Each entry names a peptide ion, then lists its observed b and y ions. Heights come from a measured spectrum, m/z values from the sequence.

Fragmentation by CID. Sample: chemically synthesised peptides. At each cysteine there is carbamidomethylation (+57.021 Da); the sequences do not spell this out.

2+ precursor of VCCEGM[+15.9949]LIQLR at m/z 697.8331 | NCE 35
260.11 180 "b2"
288.20 210 "y2"
416.26 999 "y3"
420.14 90 "b3"
423.75 20 "y7(2+)"
529.35 380 "y4"
549.18 120 "b4"
568.28 310 "y9(2+)"
606.20 30 "b5"
642.43 250 "y5"
648.30 549 "y10(2+)"
753.24 80 "b6"
789.47 90 "y6"
846.49 509 "y7"
866.32 210 "b7"
975.53 300 "y8"
979.40 609 "b8"
1107.46 180 "b9"
1135.56 809 "y9"
1220.55 190 "b10"

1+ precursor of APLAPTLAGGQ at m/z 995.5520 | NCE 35
282.18 20 "b3"
332.16 20 "y4"
353.22 30 "b4"
445.24 30 "y5"
546.29 20 "y6"
551.32 60 "b6"
643.34 999 "y7"
664.40 300 "b7"
714.38 340 "y8"
735.44 390 "b8"
792.46 150 "b9"
827.46 80 "y9"
849.48 320 "b10"
924.51 80 "y10"

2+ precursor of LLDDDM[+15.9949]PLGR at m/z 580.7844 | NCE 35
175.12 20 "y1"
227.18 150 "b2"
232.14 130 "y2"
342.20 70 "b3"
345.22 30 "y3"
410.19 10 "y7(2+)"
442.28 450 "y4"
457.23 70 "b4"
467.70 70 "y8(2+)"
524.24 160 "y9(2+)"
572.26 140 "b5"
589.31 130 "y5"
704.34 130 "y6"
719.29 160 "b6"
819.37 160 "y7"
929.43 90 "b8"
934.39 999 "y8"
986.45 30 "b9"
1047.48 30 "y9"

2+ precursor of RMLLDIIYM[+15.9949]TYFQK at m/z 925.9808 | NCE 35
422.24 133 "y3"
514.32 67 "b4"
585.30 133 "y4"
629.34 999 "b5"
686.35 200 "y5"
742.43 266 "b6"
782.41 200 "y12(2+)"
833.39 133 "y6"
855.51 666 "b7"
996.45 266 "y7"
1018.58 266 "b8"
1109.53 133 "y8"
1165.61 133 "b9"
1222.62 466 "y9"
1266.66 133 "b10"
1337.64 67 "y10"
1429.72 266 "b11"
1576.79 200 "b12"
1704.85 133 "b13"